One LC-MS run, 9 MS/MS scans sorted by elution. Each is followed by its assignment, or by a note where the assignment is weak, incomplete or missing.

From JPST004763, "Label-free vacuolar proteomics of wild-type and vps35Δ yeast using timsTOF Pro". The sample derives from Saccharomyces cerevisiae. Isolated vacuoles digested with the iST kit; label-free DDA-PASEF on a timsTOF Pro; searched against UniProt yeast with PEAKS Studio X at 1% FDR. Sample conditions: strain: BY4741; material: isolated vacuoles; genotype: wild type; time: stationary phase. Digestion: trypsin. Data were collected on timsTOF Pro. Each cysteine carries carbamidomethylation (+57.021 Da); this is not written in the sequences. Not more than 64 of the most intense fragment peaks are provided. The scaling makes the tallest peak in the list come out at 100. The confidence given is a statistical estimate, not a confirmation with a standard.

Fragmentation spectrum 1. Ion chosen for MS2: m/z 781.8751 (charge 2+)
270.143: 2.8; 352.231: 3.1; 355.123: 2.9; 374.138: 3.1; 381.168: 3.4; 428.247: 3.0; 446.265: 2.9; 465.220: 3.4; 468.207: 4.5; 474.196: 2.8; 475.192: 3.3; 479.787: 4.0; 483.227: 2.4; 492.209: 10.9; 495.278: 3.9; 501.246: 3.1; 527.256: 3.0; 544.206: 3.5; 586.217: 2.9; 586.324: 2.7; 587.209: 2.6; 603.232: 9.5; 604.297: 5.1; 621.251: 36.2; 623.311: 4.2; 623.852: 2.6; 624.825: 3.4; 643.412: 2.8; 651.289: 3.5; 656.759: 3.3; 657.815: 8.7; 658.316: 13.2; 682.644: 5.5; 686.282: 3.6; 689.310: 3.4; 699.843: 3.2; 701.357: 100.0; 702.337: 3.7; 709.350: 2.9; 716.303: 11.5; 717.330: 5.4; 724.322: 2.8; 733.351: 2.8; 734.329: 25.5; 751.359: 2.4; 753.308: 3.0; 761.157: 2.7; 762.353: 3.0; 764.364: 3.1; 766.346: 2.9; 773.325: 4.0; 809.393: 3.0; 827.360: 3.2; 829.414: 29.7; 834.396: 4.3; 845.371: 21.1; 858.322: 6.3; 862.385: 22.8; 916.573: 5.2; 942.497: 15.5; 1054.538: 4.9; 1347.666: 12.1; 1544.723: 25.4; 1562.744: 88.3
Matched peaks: none made
Interpretation: unidentified

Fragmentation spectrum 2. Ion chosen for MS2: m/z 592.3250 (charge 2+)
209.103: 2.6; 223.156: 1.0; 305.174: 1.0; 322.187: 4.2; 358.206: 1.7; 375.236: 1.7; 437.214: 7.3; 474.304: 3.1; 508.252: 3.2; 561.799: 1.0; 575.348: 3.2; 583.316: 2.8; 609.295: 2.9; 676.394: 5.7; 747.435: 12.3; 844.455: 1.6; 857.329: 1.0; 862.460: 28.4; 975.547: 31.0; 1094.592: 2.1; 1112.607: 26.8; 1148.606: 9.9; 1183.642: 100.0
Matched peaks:
1183.642: precursor+
862.460: b6+
676.394: b5+
322.187: y2+
583.316: precursor-H2O++
844.455: b6-H2O+
Interpretation: YRRLSWFR, 0.40

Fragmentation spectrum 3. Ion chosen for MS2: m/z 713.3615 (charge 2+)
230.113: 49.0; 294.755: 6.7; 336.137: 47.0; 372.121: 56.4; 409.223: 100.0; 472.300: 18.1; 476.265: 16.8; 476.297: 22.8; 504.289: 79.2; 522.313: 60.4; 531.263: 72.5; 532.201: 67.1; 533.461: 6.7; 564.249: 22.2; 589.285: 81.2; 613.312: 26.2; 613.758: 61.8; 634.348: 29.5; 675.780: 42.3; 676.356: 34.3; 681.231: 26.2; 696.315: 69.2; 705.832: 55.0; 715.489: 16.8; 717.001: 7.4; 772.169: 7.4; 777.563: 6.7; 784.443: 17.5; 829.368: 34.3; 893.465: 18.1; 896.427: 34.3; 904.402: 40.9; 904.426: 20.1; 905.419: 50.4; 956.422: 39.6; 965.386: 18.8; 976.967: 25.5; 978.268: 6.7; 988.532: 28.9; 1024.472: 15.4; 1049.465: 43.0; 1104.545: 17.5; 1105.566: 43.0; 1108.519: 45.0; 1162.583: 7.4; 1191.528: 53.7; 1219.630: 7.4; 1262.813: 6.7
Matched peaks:
409.223: b4+
504.289: b5-H2O+
522.313: b5+
904.426: y8+
1104.545: y10+
476.265: y4+
Interpretation: AHISLPDDTSLEK, 0.40

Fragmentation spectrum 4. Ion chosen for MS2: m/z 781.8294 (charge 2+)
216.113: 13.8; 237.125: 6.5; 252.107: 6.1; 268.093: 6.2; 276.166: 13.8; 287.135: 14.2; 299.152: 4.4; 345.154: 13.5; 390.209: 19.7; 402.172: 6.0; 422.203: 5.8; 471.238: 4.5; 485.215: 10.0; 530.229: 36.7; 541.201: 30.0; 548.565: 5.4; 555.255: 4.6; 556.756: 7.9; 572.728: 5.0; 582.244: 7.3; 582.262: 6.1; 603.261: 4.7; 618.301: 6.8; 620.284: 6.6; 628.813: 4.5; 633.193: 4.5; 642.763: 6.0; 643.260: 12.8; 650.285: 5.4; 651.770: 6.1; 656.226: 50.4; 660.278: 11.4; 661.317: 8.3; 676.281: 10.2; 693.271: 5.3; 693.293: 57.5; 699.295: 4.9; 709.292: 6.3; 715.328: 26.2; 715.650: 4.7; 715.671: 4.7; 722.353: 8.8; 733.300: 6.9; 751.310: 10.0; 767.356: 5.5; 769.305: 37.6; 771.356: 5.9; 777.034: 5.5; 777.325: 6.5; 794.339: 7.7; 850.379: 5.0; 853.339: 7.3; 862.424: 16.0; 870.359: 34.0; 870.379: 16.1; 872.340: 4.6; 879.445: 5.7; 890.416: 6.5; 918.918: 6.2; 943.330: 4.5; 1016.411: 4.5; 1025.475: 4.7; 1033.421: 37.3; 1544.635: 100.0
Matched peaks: none made
Interpretation: unknown

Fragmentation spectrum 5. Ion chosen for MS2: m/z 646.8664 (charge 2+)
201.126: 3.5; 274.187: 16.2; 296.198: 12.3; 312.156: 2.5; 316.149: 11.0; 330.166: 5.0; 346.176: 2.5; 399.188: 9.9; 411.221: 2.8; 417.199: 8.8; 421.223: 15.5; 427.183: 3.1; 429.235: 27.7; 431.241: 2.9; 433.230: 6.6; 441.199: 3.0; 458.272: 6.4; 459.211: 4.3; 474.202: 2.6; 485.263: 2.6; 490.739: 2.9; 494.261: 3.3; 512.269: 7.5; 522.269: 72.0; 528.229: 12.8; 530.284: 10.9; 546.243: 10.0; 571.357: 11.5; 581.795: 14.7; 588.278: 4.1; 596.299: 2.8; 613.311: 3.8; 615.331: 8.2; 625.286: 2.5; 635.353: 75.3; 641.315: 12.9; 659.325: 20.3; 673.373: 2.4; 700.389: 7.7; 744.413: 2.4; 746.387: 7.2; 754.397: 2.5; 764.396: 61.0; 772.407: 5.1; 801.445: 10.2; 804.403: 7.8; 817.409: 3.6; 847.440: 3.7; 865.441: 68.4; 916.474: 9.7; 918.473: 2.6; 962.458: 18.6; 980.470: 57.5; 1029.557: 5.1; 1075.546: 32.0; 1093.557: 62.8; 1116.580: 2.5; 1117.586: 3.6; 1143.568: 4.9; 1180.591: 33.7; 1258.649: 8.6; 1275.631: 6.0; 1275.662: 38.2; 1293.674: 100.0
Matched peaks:
635.353: y5+
316.149: b3+
530.284: b5+
399.188: b4-H2O+
417.199: b4+
512.269: b5-H2O+
201.126: b2+
494.261: b9-H2O++
Interpretation: ISDTIKPSYIR, 0.35
Probable second peptide in the scan: ISLDTELTM[+15.9949]VR/2 at m/z 647.34, with y2+ 274.187, y3+ 421.223, b4+ 429.235, y4+ 522.269, b6+ 659.325, y6+ 764.396, b7+ 772.407, y7+ 865.441, y8+ 980.470, y9+ 1093.557, y10+ 1180.591

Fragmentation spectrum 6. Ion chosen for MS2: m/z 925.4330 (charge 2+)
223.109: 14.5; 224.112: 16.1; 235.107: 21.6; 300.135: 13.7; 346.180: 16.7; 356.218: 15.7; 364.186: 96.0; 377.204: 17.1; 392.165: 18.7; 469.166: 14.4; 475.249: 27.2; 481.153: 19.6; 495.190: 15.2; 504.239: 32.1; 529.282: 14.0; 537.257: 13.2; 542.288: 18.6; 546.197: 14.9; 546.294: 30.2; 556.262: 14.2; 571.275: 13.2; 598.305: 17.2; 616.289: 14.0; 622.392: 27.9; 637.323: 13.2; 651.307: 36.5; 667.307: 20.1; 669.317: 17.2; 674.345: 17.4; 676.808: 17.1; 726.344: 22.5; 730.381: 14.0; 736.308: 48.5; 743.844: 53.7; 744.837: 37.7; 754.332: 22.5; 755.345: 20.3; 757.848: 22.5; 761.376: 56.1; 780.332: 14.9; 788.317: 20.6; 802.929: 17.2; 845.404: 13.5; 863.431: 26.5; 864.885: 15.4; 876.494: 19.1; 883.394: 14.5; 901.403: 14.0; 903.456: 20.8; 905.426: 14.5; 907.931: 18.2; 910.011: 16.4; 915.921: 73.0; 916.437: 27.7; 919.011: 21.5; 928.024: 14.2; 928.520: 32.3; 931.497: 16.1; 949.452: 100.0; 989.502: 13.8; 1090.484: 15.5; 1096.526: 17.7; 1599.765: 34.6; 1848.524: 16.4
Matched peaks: none made
Interpretation: not identified

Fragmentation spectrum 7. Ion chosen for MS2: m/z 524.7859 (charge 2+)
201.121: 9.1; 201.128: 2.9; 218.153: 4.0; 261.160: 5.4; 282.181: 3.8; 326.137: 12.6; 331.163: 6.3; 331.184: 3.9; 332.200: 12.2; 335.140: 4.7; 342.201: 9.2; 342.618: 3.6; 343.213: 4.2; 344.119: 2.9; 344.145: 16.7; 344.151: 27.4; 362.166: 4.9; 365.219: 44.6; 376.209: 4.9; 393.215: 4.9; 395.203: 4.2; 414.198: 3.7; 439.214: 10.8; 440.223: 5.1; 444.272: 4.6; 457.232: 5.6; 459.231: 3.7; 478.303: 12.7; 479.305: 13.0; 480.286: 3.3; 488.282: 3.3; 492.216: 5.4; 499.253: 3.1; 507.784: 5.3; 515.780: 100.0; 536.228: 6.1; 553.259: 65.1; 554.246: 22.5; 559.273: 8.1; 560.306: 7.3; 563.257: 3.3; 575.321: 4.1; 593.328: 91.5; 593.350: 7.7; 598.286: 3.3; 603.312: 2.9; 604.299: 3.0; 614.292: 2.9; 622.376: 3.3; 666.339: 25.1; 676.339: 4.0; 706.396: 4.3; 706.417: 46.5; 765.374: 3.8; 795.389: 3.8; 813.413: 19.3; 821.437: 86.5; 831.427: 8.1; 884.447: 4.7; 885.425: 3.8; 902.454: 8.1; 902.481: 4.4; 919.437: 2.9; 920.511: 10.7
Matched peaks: none made
Interpretation: no peptide assigned

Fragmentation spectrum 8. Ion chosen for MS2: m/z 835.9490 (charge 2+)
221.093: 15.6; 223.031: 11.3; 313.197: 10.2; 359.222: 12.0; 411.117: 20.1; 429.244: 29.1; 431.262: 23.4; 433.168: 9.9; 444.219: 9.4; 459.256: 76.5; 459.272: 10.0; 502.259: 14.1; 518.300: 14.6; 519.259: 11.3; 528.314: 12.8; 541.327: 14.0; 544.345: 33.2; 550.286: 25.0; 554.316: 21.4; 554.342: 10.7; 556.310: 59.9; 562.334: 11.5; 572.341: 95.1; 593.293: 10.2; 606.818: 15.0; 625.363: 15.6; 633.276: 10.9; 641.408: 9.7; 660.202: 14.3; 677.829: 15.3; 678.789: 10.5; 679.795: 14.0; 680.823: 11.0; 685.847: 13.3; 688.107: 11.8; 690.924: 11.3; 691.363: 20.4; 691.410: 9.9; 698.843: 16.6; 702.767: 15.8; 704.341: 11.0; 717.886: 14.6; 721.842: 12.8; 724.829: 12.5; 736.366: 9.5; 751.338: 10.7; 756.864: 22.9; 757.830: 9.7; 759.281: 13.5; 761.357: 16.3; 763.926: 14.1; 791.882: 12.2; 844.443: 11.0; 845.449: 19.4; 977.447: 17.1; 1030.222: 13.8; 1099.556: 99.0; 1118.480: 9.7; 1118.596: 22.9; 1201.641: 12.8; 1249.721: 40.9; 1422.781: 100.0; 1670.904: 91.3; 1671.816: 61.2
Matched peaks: none made
Interpretation: unknown

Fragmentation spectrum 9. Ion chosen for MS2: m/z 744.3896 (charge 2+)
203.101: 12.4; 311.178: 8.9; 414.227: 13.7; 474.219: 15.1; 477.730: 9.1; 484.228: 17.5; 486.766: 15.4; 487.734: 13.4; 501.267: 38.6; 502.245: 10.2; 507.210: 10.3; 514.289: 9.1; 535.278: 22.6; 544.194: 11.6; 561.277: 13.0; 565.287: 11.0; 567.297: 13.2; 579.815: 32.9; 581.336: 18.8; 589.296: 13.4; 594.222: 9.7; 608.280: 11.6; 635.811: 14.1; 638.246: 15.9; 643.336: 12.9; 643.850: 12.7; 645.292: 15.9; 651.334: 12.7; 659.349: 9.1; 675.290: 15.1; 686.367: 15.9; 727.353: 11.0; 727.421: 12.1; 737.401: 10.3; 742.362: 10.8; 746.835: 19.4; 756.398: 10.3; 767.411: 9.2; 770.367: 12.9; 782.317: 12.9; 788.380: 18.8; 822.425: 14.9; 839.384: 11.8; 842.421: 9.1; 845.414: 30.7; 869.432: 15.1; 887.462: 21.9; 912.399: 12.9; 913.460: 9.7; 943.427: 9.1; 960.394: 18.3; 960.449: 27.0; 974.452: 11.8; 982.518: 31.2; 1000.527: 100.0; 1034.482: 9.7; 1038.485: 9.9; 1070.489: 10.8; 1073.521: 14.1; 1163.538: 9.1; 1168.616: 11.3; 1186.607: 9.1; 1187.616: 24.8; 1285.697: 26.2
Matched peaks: none made
Interpretation: no peptide assigned